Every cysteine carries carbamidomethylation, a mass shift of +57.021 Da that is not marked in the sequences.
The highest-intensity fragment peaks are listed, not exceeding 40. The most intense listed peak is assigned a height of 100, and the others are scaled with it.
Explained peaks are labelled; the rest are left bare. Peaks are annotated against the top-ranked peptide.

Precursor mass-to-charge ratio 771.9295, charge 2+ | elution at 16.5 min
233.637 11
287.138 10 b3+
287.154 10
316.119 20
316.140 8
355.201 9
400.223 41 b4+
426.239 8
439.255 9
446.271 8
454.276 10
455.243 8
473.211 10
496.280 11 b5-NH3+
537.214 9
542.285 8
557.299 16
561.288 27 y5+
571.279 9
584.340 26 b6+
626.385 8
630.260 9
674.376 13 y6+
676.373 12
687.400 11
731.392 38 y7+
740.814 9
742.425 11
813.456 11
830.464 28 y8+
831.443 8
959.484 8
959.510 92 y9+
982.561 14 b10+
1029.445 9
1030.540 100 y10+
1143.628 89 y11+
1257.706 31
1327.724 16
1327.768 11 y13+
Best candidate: SQAILAEVGIAEDVK
Confidence in the match: very high, 99%
Next best: none
PTMs: none; Molecular formula: C67H115N17O24; Theoretical neutral mass: 1541.8301 Da; Matched intensity: 63%; Neutral mass: 1541.844 Da

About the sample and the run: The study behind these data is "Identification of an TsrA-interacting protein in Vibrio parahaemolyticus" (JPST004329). Sample conditions: organism: Vibrio parahaemolyticus; strain: RIMD2210633. Digestion: trypsin.